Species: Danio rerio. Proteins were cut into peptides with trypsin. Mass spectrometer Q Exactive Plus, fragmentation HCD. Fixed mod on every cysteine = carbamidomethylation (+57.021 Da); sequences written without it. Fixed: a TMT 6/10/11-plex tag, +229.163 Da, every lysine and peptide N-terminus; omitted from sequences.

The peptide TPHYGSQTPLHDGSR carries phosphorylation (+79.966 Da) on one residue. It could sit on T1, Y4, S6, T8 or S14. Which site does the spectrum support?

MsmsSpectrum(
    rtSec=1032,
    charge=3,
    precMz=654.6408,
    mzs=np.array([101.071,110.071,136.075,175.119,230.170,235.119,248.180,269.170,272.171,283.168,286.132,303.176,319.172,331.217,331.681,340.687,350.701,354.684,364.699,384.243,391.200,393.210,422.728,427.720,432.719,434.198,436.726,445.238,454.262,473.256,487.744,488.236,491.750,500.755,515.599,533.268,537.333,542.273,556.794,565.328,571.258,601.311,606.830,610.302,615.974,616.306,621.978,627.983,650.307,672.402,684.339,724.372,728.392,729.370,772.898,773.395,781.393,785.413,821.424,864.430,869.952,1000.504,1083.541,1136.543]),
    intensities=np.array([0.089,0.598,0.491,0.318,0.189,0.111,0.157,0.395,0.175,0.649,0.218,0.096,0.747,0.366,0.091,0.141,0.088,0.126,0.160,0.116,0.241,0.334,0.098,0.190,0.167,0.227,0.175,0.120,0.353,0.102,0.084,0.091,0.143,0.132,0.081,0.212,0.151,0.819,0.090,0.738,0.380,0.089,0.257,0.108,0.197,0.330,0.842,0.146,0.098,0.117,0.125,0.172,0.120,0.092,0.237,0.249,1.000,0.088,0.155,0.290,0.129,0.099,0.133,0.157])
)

Site assignment: T8 (TPHYGSQT[Phospho]PLHDGSR). The ions b6++ at 436.726, b7++ at 500.755 and b7+ at 1000.504 fit T8 and not S6. The assignment to T8 agrees with b4++ at 364.699, b5++ at 393.210 and b6++ at 436.726, while the assignment to Y4 does not. What is seen for y3+ at 319.172, y5+ at 571.258 and y7+ at 781.393 fits T8 and does not fit S14.

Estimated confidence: firm
Peak labels:
101.071	immonium Q
110.071	immonium H
136.075	immonium Y
175.119	y1+
230.170	intact tag
235.119	int PH
283.168	b3++
286.132	y5++
319.172	y3+
331.217	b1+
364.699	b4++
391.200	y7++
393.210	b5++
427.720	b6-H2O++
432.719	y8-H3PO4++
434.198	y4+
436.726	b6++
491.750	b7-H2O++
500.755	b7++
537.333	a3+
542.273	b8-H3PO4++
565.328	b3+
571.258	y5+
621.978	precursor-H3PO4+++
650.307	y12-H3PO4++
684.339	y6+
728.392	b4+
781.393	y7+
785.413	b5+
864.430	y8-H3PO4+
1000.504	b7+
1083.541	b8-H3PO4+
1136.543	y11-H3PO4+